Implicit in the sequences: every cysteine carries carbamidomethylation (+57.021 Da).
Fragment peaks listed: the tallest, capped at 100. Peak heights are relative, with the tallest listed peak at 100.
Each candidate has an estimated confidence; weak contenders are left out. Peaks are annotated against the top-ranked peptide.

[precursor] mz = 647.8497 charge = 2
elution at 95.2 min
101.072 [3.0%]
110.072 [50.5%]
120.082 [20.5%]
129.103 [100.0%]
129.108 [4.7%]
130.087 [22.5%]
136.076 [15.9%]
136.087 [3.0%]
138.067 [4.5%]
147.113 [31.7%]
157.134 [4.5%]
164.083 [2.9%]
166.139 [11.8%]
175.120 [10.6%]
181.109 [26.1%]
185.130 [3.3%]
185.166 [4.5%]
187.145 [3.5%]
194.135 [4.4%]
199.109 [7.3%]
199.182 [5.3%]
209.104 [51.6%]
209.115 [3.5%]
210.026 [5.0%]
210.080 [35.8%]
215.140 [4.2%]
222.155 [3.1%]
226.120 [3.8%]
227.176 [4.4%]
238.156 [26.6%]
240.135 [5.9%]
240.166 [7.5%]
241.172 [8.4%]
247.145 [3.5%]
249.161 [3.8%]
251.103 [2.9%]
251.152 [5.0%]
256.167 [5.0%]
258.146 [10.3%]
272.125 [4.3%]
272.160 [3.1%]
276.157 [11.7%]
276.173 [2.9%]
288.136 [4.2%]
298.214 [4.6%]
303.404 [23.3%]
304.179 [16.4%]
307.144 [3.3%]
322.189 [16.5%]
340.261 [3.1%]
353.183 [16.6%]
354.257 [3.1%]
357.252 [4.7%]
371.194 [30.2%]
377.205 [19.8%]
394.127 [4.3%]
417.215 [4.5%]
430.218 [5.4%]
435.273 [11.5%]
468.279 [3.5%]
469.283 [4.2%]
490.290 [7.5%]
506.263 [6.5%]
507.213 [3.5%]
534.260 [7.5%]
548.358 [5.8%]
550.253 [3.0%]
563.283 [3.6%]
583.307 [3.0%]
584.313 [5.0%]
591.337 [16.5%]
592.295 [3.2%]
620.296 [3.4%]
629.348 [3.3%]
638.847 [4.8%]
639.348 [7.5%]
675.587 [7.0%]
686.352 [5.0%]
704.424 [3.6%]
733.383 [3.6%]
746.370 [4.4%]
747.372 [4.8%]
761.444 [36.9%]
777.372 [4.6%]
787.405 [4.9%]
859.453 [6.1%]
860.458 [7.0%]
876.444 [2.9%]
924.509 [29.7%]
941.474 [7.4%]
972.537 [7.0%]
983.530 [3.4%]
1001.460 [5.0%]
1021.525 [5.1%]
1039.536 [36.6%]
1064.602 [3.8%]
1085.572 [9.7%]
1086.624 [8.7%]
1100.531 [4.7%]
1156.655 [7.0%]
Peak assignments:
* 147.113 = y1 +K
* 276.157 = y2 +E
* 377.205 = y3 +T
* 490.290 = y4 +L
* 591.337 = y5 +T
* 704.424 = y6 +L
* 761.444 = y7 +G
* 924.509 = y8 +Y
* 1039.536 = y9 +D
* 584.313 = y10^2+ +K
* 256.167 = b2 +(fo)-VK
* 371.194 = b3 +D
* 534.260 = b4 +Y
* 129.103 = y1-18
* 130.087 = y1-17
* 258.146 = y2-18
* 1021.525 = y9-18
* 238.156 = b2-18
* 353.183 = b3-18
* 686.352 = b6-18
* 787.405 = b7-18
* 506.263 = a4
* 638.847 = precursor-18^2+
* 272.160 = internal GLT
* 136.076 = immonium Y
* 639.348 = precursor-18^2+ 13C
Interpretation: (fo)-VKDYGLTLTEK
Estimated confidence: fairly high, 90%
Competing matches: nothing close
Modifications: formylation on the N-terminus
Chemical formula: C58H95N13O20
Monoisotopic mass: 1293.6816 Da
Share of listed intensity explained: 45%
Cleavages seen: 10 of 10
Organism: Drosophila melanogaster
Observed mass: 1293.685 Da

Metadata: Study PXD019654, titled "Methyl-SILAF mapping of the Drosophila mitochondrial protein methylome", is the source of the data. Source species: Drosophila melanogaster. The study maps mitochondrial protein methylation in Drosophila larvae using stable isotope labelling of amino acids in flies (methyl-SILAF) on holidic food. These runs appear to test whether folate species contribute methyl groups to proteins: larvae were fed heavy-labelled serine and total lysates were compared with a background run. The protease used was trypsin. Fragmentation = HCD.